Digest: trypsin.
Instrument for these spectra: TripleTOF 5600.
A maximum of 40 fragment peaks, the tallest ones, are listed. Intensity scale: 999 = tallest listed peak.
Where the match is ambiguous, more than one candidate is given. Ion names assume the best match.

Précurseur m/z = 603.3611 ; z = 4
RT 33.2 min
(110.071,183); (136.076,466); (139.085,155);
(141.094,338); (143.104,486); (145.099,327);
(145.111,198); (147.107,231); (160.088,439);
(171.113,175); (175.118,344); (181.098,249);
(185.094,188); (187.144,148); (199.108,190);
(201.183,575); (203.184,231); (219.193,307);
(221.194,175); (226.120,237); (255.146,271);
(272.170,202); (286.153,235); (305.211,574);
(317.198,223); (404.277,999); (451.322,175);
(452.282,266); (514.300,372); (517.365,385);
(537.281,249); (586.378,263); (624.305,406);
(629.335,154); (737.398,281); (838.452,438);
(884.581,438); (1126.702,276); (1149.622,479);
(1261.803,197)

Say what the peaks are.
175.118  y1 +R
537.281  y4 +AYQ
624.305  y5 +S
737.398  y6 +L
838.452  y7 +T
1149.622  y10 +PTI
404.277  b1 +(itraq8)-V
517.365  b2 +L
1261.803  b6
286.153  y2-NH3
586.378  b3-H2O
136.076  Imm-Y
305.211  intact tag

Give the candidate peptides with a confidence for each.
(itraq8)-VLSPQK(itraq8)PTITLSAYQR [0.99]

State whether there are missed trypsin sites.
It has none.

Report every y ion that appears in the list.
y1, y4, y5, y6, y7 and y10.